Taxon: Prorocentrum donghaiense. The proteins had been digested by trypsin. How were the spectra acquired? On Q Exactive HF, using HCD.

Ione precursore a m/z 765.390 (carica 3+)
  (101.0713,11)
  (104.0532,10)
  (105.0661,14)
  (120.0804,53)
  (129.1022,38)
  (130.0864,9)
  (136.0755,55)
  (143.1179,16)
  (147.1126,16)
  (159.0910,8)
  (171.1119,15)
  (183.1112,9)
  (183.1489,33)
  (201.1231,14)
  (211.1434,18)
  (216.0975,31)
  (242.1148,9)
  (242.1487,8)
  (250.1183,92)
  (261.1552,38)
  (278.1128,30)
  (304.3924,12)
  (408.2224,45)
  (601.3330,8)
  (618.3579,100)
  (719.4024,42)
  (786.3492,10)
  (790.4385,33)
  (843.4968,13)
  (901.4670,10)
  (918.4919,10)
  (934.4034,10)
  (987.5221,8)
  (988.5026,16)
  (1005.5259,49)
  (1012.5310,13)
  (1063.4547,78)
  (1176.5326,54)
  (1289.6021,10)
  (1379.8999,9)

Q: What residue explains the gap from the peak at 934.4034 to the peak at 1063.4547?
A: Gap 129.0513: glutamate (E), residue mass 129.0426.

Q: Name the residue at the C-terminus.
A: Lysine, i.e. K.

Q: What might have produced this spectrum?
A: NYADRWQELISQATPIFNK (firm, 99%)

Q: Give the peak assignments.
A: 147.1126 y1 | 261.1552 y2 | 408.2224 y3 | 618.3579 y5 | 719.4024 y6 | 790.4385 y7 | 918.4919 y8 | 1005.5259 y9 | 278.1128 b2 | 934.4034 b7 | 1063.4547 b8 | 1176.5326 b9 | 1289.6021 b10 | 129.1022 y1-H2O | 130.0864 y1-NH3 | 601.3330 y5-NH3 | 901.4670 y8-NH3 | 987.5221 y9-H2O | 988.5026 y9-NH3 | 250.1183 a2 | 183.1112 internal-IS-H2O | 183.1489 internal-PI-CO | 201.1231 internal-IS | 211.1434 internal-PI | 216.0975 internal-SQ | 101.0713 imm. Q | 120.0804 imm. F | 136.0755 imm. Y | 159.0910 imm. W